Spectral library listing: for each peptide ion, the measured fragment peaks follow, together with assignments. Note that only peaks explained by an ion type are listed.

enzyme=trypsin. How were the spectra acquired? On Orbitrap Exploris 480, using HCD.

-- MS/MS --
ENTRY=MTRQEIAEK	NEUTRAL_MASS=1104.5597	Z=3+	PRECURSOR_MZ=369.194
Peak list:
• (129.103 96) "y1-H2O"
• (130.087 76) "y1-NH3"
• (147.114 92) "y1"
• (173.094 14) "int AE-CO"
• (201.088 11) "int AE"
• (205.102 9) "a2"
• (258.146 40) "y2-H2O"
• (276.156 28) "y2"
• (347.195 50) "y3"
• (386.218 8) "int TRQ"
• (437.249 12) "y7++"
• (460.282 14) "y4"
• (478.766 13) "y8-H2O++"
• (479.260 16) "y8-NH3++"
• (487.770 100) "y8++"
• (515.261 41) "int TRQE"
• (517.260 9) "b4"
• (618.307 9) "a5"
• (646.301 37) "b5"
Confidence: 99%

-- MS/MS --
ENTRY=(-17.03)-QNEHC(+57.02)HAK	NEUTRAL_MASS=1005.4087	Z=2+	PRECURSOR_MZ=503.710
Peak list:
• (129.103 100) "y1-H2O"
• (130.087 56) "y1-NH3"
• (147.114 75) "y1"
• (209.104 13) "int HA"
• (218.151 48) "y2"
• (226.083 13) "b2"
• (270.104 10) "int HC(+57.02)-CO"
• (298.099 41) "int HC(+57.02)"
• (326.655 55) "y5++"
• (355.212 30) "y3"
• (369.138 13) "int C(+57.02)HA"
• (382.173 14) "y6-H2O++"
• (395.144 59) "b6++"
• (464.193 46) "a4"
• (492.186 58) "b4"
• (494.709 25) "precursor-H2O++"
• (515.242 54) "y4"
• (624.223 37) "a5"
• (652.221 54) "b5"
• (652.307 32) "y5"
• (761.284 46) "a6"
• (789.282 51) "b6"
• (832.325 16) "a7"
• (860.316 20) "b7"
Confidence: 99%

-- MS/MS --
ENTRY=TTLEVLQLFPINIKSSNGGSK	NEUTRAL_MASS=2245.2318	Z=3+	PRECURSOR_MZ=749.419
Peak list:
• (120.082 20) "immonium F"
• (129.103 16) "y1-H2O"
• (130.087 18) "y1-NH3"
• (175.109 24) "a2"
• (185.093 18) "b2-H2O"
• (187.146 8) "int TL-CO"
• (203.103 23) "b2"
• (214.157 12) "int LQ-CO"
• (215.141 10) "int TL"
• (229.120 11) "int EV"
• (242.151 44) "int LQ"
• (243.136 29) "int LE"
• (298.178 33) "b3-H2O"
• (316.189 10) "b3"
• (325.189 15) "int PIN"
• (341.221 13) "int VLQ"
• (342.205 12) "int LEV"
• (355.236 17) "int LQL"
• (389.221 9) "int QLF"
• (445.232 26) "b4"
• (601.334 62) "y12++"
• (636.299 26) "y7"
• (674.869 48) "y13++"
• (764.394 25) "y8"
• (786.437 10) "y15-H2O++"
• (786.932 19) "y15-NH3++"
• (795.442 12) "y15++"
• (851.987 9) "y16++"
• (852.485 16) "y16++ iso1"
• (877.477 11) "y9"
• (991.525 24) "y10"
• (1104.607 9) "y11"
• (1183.646 8) "y12-H2O"
• (1184.641 12) "y12-NH3"
• (1201.661 100) "y12"
• (1348.726 26) "y13"
• (1461.819 11) "y14"
Confidence: 99%

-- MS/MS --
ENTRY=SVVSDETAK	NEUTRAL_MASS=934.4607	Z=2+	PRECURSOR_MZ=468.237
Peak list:
• (129.103 8) "y1-H2O"
• (130.087 3) "y1-NH3"
• (147.114 10) "y1"
• (159.114 100) "a2"
• (187.109 30) "b2"
• (200.140 1) "y2-H2O"
• (203.068 2) "int SD"
• (218.151 6) "y2"
• (245.078 1) "int DE"
• (284.126 1) "int VSD-H2O"
• (286.178 1) "b3"
• (302.137 2) "int VSD"
• (319.200 8) "y3"
• (332.111 3) "int SDE"
• (430.232 2) "y4-H2O"
• (433.159 3) "int SDET"
• (448.243 7) "y4"
• (563.271 6) "y5"
• (632.293 2) "y6-H2O"
• (650.304 30) "y6"
• (731.363 3) "y7-H2O"
• (749.373 50) "y7"
Confidence: 99%